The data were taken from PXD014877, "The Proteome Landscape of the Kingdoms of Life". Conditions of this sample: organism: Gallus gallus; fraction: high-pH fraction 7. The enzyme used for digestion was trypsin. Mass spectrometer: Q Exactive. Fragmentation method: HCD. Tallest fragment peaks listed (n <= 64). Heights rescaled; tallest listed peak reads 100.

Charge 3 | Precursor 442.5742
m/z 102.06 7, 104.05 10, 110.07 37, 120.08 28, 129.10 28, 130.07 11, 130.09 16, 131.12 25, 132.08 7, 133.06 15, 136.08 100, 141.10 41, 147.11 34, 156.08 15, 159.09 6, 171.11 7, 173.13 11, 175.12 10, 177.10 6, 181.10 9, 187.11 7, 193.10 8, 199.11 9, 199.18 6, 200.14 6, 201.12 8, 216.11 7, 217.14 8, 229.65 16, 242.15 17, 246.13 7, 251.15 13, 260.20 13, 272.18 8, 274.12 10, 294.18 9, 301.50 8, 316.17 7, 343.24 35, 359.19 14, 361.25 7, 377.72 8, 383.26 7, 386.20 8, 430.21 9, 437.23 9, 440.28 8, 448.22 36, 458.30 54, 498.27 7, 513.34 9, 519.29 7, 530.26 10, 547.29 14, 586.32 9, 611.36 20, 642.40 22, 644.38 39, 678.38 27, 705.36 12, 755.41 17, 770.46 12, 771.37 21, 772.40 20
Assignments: 147.11 is y1+ +K | 260.20 is y2+ +L | 361.25 is y3+ +T | 458.30 is y4+ +P | 229.65 is y4++ | 678.38 is y6+ +GY | 448.22 is b3+ +K[+57.0215]FD | 547.29 is b4+ +V | 705.36 is b6+ +TG | 129.10 is y1-H2O+ | 130.09 is y1-NH3+ | 343.24 is y3-H2O+ | 440.28 is y4-H2O+ | 316.17 is b2-NH3+ | 430.21 is b3-H2O+ | 530.26 is b4-NH3+ | 519.29 is a4+ | 171.11 is internal-PT-CO | 173.13 is internal-VT-CO | 181.10 is internal-PT-H2O | 199.11 is internal-PT | 201.12 is internal-VT | 120.08 is immonium F | 136.08 is immonium Y
Likeliest peptide: K[+57.0215]FDVTGYPTLK
ID confidence: possible, 45%
Alternative assignments: [+57.0215]-KFDVTGYPTLK [unlikely, 30%]; other [unlikely, 25%]
The site of the modification is ambiguous.
Observed mass: 1324.701 Da